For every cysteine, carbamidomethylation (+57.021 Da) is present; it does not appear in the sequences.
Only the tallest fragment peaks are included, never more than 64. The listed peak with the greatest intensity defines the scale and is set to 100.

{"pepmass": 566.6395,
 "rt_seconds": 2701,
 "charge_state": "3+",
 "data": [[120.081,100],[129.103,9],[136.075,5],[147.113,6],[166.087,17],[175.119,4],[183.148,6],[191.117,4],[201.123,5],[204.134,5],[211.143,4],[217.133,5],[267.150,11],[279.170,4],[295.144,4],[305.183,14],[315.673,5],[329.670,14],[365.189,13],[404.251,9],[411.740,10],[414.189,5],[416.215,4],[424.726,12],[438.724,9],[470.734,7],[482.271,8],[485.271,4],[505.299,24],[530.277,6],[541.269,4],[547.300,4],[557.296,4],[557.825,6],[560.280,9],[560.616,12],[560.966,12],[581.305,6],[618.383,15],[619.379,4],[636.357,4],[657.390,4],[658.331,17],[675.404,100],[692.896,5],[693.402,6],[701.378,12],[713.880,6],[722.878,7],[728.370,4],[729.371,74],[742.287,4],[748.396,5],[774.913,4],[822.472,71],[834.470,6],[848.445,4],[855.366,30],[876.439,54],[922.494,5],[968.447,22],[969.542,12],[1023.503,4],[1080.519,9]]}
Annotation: y1 = 147.113, y2 = 204.134, y3 = 305.183, y4 = 404.251, y5 = 505.299, y6 = 618.383, y7 = 675.404, y8 = 822.472, y8^2 = 411.740, y9 = 969.542, y9^2 = 485.271, b4 = 530.277, b5 = 658.331, b5^2 = 329.670, b6 = 729.371, b6^2 = 365.189, b7 = 876.439, b7^2 = 438.724, b8 = 1023.503, b9 = 1080.519, y1-H2O = 129.103, y7-H2O = 657.390, b3-H2O^2 = 191.117, a6 = 701.378, a7 = 848.445, p-NH3^3 = 560.966, TV internal = 201.123, FF-CO internal = 267.150, FF internal = 295.144, imm F = 120.081
Potential peptides:
1. IREMQAFFGLTVTGK (99%)
Modified residues: none
Elemental formula: C77H124N20O21S
Precursor mass error: -0.2 ppm
Explained intensity: 72%
Precursor neutral mass: 1696.897 Da
Order not fixed by the main ion series: I1-M4

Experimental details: Sample conditions: run type: standard. Precursors were fragmented using HCD. Origin: chemical peptide synthesis.